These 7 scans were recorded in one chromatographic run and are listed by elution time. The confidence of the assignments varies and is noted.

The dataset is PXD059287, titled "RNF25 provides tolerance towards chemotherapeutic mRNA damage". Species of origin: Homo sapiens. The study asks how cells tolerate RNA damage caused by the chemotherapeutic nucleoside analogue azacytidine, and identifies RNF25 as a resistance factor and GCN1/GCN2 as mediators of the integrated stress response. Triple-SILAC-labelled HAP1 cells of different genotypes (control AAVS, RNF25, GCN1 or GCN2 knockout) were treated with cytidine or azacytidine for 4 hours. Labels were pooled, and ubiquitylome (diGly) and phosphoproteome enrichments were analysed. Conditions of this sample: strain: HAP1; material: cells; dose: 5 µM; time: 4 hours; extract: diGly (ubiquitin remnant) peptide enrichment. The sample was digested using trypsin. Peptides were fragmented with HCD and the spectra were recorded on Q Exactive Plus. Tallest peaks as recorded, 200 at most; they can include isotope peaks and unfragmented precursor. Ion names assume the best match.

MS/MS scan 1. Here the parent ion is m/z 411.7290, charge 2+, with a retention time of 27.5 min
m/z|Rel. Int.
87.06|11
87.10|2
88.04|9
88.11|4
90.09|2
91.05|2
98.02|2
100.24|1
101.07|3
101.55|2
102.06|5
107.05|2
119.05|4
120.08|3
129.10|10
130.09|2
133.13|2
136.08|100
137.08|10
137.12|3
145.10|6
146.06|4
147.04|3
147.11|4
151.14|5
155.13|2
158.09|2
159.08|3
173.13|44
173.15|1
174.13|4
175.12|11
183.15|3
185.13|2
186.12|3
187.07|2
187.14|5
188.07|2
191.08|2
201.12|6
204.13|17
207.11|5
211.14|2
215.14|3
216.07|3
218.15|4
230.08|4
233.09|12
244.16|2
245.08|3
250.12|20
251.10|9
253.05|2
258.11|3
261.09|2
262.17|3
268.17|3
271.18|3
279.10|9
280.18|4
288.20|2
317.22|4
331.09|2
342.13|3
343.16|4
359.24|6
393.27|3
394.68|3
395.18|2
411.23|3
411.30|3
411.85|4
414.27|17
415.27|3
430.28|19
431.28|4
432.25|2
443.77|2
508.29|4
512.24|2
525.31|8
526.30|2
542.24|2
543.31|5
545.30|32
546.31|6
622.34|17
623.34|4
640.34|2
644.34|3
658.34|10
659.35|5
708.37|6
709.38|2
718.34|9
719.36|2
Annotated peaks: 151.14 -> y1; 280.18 -> y2; 393.27 -> y3; 508.29 -> y4; 622.34 -> y5; 201.12 -> b2; 133.13 -> y1-H2O; 262.17 -> y2-H2O; 173.13 -> a2; 87.06 -> Imm-N; 88.04 -> Imm-D; 102.06 -> Imm-E; 174.13 -> a2+i; 623.34 -> y5+i
Proposed sequence: SLNDLEK[+4.0251]
Certainty: likely, 80%
Other possibilities: -
Observed mass: 821.443 Da

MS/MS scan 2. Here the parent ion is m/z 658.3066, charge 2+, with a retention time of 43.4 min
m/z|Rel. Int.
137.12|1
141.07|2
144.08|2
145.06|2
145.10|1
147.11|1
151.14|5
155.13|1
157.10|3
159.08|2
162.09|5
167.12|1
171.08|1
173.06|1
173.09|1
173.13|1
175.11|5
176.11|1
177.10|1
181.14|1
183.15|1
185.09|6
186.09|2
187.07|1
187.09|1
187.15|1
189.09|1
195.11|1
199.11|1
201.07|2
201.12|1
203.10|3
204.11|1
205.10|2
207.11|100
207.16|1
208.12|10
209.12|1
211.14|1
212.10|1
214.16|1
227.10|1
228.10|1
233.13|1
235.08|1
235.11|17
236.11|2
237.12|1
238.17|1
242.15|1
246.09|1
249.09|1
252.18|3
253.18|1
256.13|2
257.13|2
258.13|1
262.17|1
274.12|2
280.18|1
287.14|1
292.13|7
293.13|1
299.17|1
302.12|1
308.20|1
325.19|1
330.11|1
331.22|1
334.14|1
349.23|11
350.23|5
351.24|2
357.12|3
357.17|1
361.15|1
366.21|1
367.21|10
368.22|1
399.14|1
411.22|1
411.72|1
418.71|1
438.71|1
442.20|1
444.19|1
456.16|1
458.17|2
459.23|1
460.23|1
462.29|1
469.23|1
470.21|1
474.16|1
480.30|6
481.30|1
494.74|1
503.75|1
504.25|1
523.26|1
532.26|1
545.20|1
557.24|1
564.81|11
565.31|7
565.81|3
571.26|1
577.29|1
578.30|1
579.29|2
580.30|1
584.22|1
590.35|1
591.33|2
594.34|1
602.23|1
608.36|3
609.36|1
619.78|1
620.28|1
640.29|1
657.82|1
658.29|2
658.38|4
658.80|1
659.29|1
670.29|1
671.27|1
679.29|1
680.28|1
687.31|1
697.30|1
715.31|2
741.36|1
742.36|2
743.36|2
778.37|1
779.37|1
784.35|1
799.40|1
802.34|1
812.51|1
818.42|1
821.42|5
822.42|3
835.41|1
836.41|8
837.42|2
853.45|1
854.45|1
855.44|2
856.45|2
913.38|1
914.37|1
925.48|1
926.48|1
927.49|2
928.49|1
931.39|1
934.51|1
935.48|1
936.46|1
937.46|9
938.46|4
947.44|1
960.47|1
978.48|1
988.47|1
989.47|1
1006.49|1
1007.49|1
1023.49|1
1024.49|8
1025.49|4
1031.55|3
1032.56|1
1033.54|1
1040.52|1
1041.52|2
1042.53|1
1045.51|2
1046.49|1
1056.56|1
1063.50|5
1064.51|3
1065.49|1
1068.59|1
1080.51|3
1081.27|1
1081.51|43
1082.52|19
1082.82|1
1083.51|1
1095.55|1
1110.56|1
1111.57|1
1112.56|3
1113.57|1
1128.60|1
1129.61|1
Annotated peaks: 151.14 -> y1; 280.18 -> y2; 367.21 -> y3; 480.30 -> y4; 608.36 -> y5; 836.41 -> y6; 418.71 -> y6²⁺; 937.46 -> y7; 469.23 -> y7²⁺; 1024.49 -> y8; 1081.51 -> y9; 235.11 -> b2; 292.13 -> b3; 262.17 -> y2-H2O; 590.35 -> y5-H2O; 591.33 -> y5-NH3; 460.23 -> y7-H2O²⁺; 1006.49 -> y8-H2O; 503.75 -> y8-H2O²⁺; 1063.50 -> y9-H2O; 532.26 -> y9-H2O²⁺; 274.12 -> b3-H2O; 361.15 -> b4-H2O; 207.11 -> a2; 145.06 -> GS internal; 171.08 -> ST-H2O internal; 173.13 -> LS-CO internal; 177.10 -> FG-CO internal; 189.09 -> ST internal; 201.12 -> LS internal; 205.10 -> FG internal; 214.16 -> QL-CO internal; 242.15 -> QL internal; 357.12 -> C[+125.0477]Q internal; 458.17 -> TC[+125.0477]Q internal; 470.21 -> C[+125.0477]QL internal; 474.16 -> GSTC[+125.0477] internal; 557.24 -> C[+125.0477]QLS internal; 208.12 -> a2+i; 209.12 -> a2+2i; 236.11 -> b2+i; 293.13 -> b3+i; 368.22 -> y3+i; 481.30 -> y4+i; 504.25 -> y8-H2O²⁺+i; 609.36 -> y5+i; 837.42 -> y6+i; 938.46 -> y7+i; 1007.49 -> y8-H2O+i; 1025.49 -> y8+i; 1064.51 -> y9-H2O+i; 1082.52 -> y9+i; 1083.51 -> y9+2i
Proposed sequence: SFGSTC[+125.0477]QLSEK[+4.0251]
Certainty: very likely, 90%
Other possibilities: -
Protein's organism: Homo sapiens
Observed mass: 1314.599 Da

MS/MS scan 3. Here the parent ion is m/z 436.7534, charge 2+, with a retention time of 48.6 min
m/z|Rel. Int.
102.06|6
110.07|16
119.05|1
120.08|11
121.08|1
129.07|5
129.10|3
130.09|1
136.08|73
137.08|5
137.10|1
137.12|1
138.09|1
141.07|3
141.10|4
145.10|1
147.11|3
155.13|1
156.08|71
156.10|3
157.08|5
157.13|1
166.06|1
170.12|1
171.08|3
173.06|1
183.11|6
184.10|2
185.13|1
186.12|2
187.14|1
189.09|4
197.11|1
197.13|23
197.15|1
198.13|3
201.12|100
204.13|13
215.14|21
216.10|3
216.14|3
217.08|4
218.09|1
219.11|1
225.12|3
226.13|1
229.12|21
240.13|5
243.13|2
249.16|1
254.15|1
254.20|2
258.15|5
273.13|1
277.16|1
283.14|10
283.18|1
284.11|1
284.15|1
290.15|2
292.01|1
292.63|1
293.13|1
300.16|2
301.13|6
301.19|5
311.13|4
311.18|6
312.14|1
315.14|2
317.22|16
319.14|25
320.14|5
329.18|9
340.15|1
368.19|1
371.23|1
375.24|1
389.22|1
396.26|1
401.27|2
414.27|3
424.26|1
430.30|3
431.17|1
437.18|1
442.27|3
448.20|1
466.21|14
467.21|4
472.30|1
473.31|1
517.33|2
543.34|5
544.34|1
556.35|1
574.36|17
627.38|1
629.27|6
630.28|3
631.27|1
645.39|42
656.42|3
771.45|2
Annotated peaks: 155.13 -> y1; 254.20 -> y2; 401.27 -> y3; 472.30 -> y4; 543.34 -> y5; 656.42 -> y6; 771.45 -> y7; 217.08 -> b2; 137.12 -> y1-H2O; 189.09 -> a2; 120.08 -> Imm-F; 121.08 -> Imm-F+i; 218.09 -> b2+i; 544.34 -> y5+i
Proposed sequence: TDIAAFVK[+8.0142]
Certainty: very likely, 90%
Other possibilities: -
Elemental formula: C34[13C]6H65N7[15N]2O12
Precursor mass error: +3.2 ppm
Protein's organism: Homo sapiens
Observed mass: 871.492 Da

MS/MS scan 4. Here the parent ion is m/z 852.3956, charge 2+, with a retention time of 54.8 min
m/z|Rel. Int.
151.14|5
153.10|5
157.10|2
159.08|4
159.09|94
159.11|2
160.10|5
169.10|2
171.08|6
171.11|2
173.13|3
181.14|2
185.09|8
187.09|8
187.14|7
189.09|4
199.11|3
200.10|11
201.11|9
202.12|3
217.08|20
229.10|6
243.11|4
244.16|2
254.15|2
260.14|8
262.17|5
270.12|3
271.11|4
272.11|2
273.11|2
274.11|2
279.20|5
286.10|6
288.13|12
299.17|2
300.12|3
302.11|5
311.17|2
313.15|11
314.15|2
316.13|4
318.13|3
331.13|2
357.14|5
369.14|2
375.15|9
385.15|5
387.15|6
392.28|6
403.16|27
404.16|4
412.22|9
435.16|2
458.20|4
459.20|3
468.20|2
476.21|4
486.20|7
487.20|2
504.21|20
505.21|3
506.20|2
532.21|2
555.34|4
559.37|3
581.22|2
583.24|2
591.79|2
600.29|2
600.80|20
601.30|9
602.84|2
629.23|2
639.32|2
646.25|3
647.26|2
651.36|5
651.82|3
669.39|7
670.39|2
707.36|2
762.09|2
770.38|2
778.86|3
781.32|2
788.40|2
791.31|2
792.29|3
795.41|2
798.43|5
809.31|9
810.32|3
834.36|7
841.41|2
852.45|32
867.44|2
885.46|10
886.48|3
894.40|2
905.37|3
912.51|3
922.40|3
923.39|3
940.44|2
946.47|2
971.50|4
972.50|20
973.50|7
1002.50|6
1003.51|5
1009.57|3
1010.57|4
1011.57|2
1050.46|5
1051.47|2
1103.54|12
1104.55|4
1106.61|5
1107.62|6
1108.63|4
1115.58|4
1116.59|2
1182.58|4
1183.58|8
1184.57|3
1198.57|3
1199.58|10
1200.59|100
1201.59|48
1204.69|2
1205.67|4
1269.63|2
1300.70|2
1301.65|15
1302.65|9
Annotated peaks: 151.14 -> y1; 279.20 -> y2; 392.28 -> y3; 555.34 -> y4; 669.39 -> y5; 798.43 -> y6; 885.46 -> y7; 972.50 -> y8; 1103.54 -> y9; 1200.59 -> y10; 600.80 -> y10²⁺; 1301.65 -> y11; 217.08 -> b2; 403.16 -> b3; 504.21 -> b4; 262.17 -> y2-NH3; 1182.58 -> y10-H2O; 1183.58 -> y10-NH3; 591.79 -> y10-H2O²⁺; 385.15 -> b3-H2O; 486.20 -> b4-H2O; 189.09 -> a2; 476.21 -> a4; 171.11 -> TP-CO internal; 199.11 -> TP internal; 201.11 -> PM-CO internal; 229.10 -> PM internal; 260.14 -> WT-CO internal; 270.12 -> WT-H2O internal; 288.13 -> WT internal; 302.11 -> DW internal; 316.13 -> PMS internal; 331.13 -> SEN internal; 435.16 -> MSSE internal; 532.21 -> PMSSE internal; 159.09 -> Imm-W; 160.10 -> Imm-W+i; 404.16 -> b3+i; 505.21 -> b4+i; 601.30 -> y10²⁺+i; 670.39 -> y5+i; 973.50 -> y8+i; 1104.55 -> y9+i; 1184.57 -> y10-NH3+i; 1201.59 -> y10+i; 1302.65 -> y11+i
Proposed sequence: TDWTPMSSENYLQK[+4.0251]
Certainty: near certain, 99%
Other possibilities: -
Elemental formula: C74H106[2H]4N18O26S
Precursor mass error: -2.6 ppm
Protein's organism: Homo sapiens
Observed mass: 1702.777 Da

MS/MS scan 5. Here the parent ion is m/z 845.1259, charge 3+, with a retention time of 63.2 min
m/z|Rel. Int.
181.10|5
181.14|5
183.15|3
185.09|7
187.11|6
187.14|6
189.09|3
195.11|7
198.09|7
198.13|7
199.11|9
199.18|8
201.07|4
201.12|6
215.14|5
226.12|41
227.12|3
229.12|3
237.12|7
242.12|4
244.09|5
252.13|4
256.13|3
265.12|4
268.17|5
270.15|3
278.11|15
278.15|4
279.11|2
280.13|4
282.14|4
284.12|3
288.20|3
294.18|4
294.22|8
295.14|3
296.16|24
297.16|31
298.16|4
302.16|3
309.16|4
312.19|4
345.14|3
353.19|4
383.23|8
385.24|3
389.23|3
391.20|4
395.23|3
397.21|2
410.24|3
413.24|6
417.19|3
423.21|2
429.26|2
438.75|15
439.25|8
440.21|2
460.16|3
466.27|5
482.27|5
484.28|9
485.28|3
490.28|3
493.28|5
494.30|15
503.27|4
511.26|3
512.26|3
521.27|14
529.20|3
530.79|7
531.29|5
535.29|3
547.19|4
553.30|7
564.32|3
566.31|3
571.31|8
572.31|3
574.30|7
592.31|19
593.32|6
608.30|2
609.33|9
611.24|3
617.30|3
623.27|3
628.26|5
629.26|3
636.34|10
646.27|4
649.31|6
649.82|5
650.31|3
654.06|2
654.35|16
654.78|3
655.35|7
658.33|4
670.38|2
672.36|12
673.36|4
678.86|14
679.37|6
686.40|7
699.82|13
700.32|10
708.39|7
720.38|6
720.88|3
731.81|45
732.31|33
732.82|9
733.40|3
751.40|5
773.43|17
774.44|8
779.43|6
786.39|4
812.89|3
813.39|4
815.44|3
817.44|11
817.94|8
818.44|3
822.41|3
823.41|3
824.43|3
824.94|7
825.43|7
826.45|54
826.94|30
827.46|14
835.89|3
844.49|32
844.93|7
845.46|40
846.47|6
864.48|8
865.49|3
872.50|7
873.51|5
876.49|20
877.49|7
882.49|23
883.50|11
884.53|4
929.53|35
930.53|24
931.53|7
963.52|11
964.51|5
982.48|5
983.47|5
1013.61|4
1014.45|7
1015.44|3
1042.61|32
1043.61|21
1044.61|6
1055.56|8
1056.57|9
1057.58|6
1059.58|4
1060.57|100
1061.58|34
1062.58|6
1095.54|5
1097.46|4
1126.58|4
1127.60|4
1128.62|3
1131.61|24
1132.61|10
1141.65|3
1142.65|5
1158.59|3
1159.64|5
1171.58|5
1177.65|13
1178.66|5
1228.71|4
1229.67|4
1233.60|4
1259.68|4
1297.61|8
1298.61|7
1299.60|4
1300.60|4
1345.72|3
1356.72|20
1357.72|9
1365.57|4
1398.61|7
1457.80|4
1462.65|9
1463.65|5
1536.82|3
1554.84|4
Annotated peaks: 181.14 -> y1; 294.22 -> y2; 494.30 -> y4; 609.33 -> y5; 708.39 -> y6; 779.43 -> y7; 876.49 -> y8; 438.75 -> y8²⁺; 963.52 -> y9; 482.27 -> y9²⁺; 1060.57 -> y10; 530.79 -> y10²⁺; 1131.61 -> y11; 566.31 -> y11²⁺; 1259.68 -> y12; 1356.72 -> y13; 678.86 -> y13²⁺; 1554.84 -> y15; 826.45 -> y16²⁺; 931.53 -> y18²⁺; 199.11 -> b2; 413.24 -> b4; 484.28 -> b5; 571.31 -> b6; 672.36 -> b7; 882.49 -> b9; 1177.65 -> b12; 592.31 -> y5-NH3; 296.16 -> y5-H2O²⁺; 720.38 -> y14-H2O²⁺; 1536.82 -> y15-H2O; 817.44 -> y16-H2O²⁺; 181.10 -> b2-H2O; 282.14 -> b3-H2O; 395.23 -> b4-H2O; 466.27 -> b5-H2O; 553.30 -> b6-H2O; 654.35 -> b7-H2O; 751.40 -> b8-H2O; 864.48 -> b9-H2O; 1159.64 -> b12-H2O; 385.24 -> a4; 185.09 -> PS internal; 187.14 -> TL-CO internal; 189.09 -> ST internal; 195.11 -> PP internal; 198.13 -> PQ-CO internal; 215.14 -> TL internal; 226.12 -> PQ internal; 256.13 -> APS internal; 268.17 -> PAV internal; 294.18 -> PTL-H2O internal; 297.16 -> PQA internal; 312.19 -> PTL internal; 383.23 -> PTLA internal; 521.27 -> PPTPQ internal; 227.12 -> PQ internal+i; 298.16 -> PQA internal+i; 439.25 -> y8²⁺+i; 485.28 -> b5+i; 531.29 -> y10²⁺+i; 572.31 -> b6+i; 593.32 -> y5-NH3+i; 655.35 -> b7-H2O+i; 673.36 -> b7+i; 720.88 -> y14-H2O²⁺+i; 817.94 -> y16-H2O²⁺+i; 818.44 -> y16-H2O²⁺+2i; 826.94 -> y16²⁺+i; 865.49 -> b9-H2O+i; 877.49 -> y8+i; 883.50 -> b9+i; 1061.58 -> y10+i; 1062.58 -> y10+2i; 1132.61 -> y11+i; 1178.66 -> b12+i; 1357.72 -> y13+i
Proposed sequence: TPTLASTPIPPTPQAPSPAVDAEIR[+6.0201]
Certainty: near certain, 99%
Other possibilities: -
Elemental formula: C106[13C]6H183N29O37
Precursor mass error: +1.1 ppm
Protein's organism: Homo sapiens
Observed mass: 2532.356 Da

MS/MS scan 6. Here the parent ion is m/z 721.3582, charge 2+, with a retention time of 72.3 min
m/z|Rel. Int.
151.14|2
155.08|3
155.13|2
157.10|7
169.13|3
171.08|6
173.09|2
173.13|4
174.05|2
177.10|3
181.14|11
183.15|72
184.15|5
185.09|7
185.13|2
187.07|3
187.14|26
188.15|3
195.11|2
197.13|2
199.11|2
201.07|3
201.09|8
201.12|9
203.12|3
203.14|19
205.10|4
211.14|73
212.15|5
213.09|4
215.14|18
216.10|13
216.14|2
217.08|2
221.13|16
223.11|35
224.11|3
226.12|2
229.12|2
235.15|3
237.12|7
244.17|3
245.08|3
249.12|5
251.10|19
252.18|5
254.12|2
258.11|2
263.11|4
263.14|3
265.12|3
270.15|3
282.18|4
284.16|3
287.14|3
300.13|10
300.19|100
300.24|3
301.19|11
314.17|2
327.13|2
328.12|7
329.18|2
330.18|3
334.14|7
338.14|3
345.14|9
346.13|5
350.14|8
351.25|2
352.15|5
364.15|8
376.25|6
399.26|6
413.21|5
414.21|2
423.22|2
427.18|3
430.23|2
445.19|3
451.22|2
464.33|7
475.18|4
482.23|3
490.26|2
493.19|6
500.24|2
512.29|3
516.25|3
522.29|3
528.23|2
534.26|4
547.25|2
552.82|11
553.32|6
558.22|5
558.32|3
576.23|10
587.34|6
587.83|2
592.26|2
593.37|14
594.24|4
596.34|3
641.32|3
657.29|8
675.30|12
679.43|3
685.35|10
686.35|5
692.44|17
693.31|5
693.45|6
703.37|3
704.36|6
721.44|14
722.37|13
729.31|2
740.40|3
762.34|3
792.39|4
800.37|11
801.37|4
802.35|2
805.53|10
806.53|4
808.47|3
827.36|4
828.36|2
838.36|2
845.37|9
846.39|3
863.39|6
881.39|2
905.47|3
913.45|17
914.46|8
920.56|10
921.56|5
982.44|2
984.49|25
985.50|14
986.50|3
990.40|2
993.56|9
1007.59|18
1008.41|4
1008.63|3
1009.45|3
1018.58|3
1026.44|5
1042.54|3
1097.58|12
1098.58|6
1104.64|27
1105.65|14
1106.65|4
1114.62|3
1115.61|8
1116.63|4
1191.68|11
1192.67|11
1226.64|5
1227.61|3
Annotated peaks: 181.14 -> y1; 522.29 -> y3; 685.35 -> y4; 800.37 -> y5; 913.45 -> y6; 984.49 -> y7; 1097.58 -> y8; 1226.64 -> y9; 216.10 -> b3; 345.14 -> b4; 327.13 -> b4-H2O; 686.35 -> y4+i; 801.37 -> y5+i; 914.46 -> y6+i; 985.50 -> y7+i; 1098.58 -> y8+i
Proposed sequence: SGAELALDYLC[+125.0477]R[+6.0201]
Certainty: very likely, 90%
Other possibilities: -
Protein's organism: Homo sapiens
Observed mass: 1440.702 Da

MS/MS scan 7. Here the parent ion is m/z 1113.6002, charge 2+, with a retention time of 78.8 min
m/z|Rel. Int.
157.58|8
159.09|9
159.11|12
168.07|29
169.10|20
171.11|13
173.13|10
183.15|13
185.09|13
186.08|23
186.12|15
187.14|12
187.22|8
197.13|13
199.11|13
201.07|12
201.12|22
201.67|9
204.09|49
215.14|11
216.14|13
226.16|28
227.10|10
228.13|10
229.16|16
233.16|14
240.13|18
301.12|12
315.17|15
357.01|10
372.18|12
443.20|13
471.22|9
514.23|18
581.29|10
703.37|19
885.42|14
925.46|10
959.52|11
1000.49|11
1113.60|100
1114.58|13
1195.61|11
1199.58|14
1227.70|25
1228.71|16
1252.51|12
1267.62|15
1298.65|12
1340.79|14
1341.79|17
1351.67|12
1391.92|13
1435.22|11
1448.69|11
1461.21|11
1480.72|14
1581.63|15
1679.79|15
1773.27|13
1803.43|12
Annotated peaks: 229.16 -> y2; 1227.70 -> y13; 1340.79 -> y14; 443.20 -> b3; 514.23 -> b4; 885.42 -> b6; 1199.58 -> b10; 1351.67 -> b12-H2O; 201.07 -> a1; 1228.71 -> y13+i; 1341.79 -> y14+i
Proposed sequence: C[+125.0477]TLAEK[+114.0429]LGGSAVISLEGKPL selected as M+1
Certainty: toss-up, 60%
Other possibilities: -
Observed mass: 2225.186 Da (M+1 peak)